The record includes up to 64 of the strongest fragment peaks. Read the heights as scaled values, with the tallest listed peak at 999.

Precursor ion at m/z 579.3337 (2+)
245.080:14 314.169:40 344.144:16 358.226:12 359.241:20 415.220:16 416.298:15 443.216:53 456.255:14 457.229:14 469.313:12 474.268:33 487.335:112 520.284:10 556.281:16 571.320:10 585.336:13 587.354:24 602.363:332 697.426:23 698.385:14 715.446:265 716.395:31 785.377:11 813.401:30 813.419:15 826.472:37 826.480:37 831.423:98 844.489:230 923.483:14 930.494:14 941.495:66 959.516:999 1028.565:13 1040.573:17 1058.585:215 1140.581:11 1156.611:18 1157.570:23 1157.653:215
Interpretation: VVDEIN(deam)ALRK, 99%
Modified residues: deamidation on N6
Molecular formula: C50H88N14O17
Calculated monoisotopic mass: 1156.6452 Da
Precursor mass error: +6.6 ppm
Cleavages seen: 7 of 9
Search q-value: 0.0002
Order not fixed by the main ion series: L8-K10
Assignments:
245.080 14 n/a
314.169 40 b3+
344.144 16 internal-VDE
358.226 12 y6++
359.241 20 n/a
415.220 16 a4+
416.298 15 y3+
443.216 53 b4+
456.255 14 internal-N(deam)ALR
457.229 14 internal-VDEI
469.313 12 n/a
474.268 33 n/a
487.335 112 y4+
520.284 10 n/a
556.281 16 n/a
571.320 10 n/a
585.336 13 y5-NH3+
587.354 24 n/a
602.363 332 y5+
697.426 23 n/a
698.385 14 n/a
715.446 265 y6+
716.395 31 n/a
785.377 11 n/a
813.401 30 n/a
813.419 15 n/a
826.472 37 n/a
826.480 37 y7-H2O+
831.423 98 n/a
844.489 230 y7+
923.483 14 n/a
930.494 14 n/a
941.495 66 n/a
959.516 999 y8+
1028.565 13 n/a
1040.573 17 y9-H2O+
1058.585 215 y9+
1140.581 11 n/a
1156.611 18 n/a
1157.570 23 n/a
1157.653 215 prec+

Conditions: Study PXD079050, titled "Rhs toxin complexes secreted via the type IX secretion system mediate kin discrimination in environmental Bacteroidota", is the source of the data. Origin (species): Chryseobacterium nematophagum. Conditions of this sample: material: culture supernatant (secreted proteins); time: overnight culture; extract: TCA precipitation. Digestion of the proteins employed trypsin. The instrument was timsTOF HT.